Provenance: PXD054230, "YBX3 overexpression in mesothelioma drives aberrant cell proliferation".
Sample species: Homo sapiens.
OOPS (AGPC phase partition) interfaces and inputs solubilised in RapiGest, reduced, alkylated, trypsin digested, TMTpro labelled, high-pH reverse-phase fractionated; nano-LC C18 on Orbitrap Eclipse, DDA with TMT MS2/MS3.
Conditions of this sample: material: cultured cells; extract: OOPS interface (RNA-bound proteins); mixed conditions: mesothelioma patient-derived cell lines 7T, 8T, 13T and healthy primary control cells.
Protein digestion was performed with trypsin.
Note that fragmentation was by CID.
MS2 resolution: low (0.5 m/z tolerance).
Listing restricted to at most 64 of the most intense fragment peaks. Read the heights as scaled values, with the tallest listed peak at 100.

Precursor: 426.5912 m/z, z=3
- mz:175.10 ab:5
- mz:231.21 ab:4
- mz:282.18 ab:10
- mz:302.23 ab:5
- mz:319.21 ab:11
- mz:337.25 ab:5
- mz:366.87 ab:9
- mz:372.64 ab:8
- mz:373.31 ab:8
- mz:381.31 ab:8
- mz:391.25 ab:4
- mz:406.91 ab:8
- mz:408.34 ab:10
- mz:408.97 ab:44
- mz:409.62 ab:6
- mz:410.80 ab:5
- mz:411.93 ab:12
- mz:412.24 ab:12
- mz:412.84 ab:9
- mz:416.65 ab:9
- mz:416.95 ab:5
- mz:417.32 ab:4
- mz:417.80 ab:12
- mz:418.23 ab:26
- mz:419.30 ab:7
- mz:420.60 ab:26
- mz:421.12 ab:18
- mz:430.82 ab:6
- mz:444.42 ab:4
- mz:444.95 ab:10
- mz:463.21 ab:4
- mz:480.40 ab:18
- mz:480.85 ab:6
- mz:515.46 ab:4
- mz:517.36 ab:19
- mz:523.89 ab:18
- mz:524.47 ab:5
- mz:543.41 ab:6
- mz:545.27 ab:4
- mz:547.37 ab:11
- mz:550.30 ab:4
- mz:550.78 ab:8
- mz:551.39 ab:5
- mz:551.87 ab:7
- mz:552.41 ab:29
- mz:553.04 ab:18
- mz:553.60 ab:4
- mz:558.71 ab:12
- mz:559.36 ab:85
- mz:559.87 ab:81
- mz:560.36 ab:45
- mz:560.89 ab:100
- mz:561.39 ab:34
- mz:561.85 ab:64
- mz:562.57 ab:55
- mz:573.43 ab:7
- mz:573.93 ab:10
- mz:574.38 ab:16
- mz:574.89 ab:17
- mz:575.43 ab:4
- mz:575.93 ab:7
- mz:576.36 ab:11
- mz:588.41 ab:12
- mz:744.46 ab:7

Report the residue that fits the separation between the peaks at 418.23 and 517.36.
The difference is 99.13, which corresponds to valine (V), residue mass 99.07.

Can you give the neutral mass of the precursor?
Subtract 1.00728 from the m/z and multiply the result by 3: 1276.752 Da.

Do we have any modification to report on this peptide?
Yes; a TMTpro tag on the N-terminus.

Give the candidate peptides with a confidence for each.
[+304.2071]-RTQAVVSGR
Certainty: 99%

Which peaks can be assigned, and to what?
  175.10 y1
  231.21 b1 2+
  319.21 y3
  381.31 b4 2+
  408.97 y8 2+
  418.23 y4
  419.30 y4 isotope
  420.60 parent-H2O 3+
  430.82 b5 2+
  480.40 b6 2+
  517.36 y5
  523.89 b7 2+
  552.41 b8 2+
  588.41 y6
  744.46 b4-NH3

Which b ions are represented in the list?
b1, b4, b5, b6, b7 and b8.